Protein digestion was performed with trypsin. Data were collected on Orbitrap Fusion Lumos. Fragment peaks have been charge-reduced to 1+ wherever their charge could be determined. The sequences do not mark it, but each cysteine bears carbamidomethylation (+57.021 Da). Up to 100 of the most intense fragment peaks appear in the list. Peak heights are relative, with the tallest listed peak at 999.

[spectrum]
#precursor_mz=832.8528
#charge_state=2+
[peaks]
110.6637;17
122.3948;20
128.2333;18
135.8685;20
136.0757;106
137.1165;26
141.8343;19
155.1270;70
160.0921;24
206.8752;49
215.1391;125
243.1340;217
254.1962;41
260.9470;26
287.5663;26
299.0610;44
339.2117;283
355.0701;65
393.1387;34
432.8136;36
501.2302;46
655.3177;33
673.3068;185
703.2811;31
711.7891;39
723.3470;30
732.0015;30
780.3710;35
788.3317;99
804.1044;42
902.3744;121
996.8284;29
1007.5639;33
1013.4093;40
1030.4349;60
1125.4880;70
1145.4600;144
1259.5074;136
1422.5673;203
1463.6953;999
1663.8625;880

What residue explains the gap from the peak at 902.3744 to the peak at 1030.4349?
Delta = 128.0605; match: glutamine (Q) (residue mass 128.0586).

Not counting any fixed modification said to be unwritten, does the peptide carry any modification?
Affirmative: a heavy SILAC label on K14.

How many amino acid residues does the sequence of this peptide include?
Number of residues: 14.

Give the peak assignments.
155.1270 y1, 254.1962 y2, 673.3068 y6, 788.3317 y7, 902.3744 y8, 1030.4349 y9, 1145.4600 y10, 1259.5074 y11, 1422.5673 y12, 711.7891 y12^2, 243.1340 b2, 137.1165 y1-18, 1013.4093 y9-17, 703.2811 y12-17^2, 215.1391 a2, 393.1387 int(YND), 136.0757 imm Y

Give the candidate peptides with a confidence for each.
IEYNDQNDGSCDVK[Label:13C(6)15N(2)] (high, 99%)

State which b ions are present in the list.
b2.

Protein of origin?
Filamin-B (FLNB, O75369), residues 594 to 607.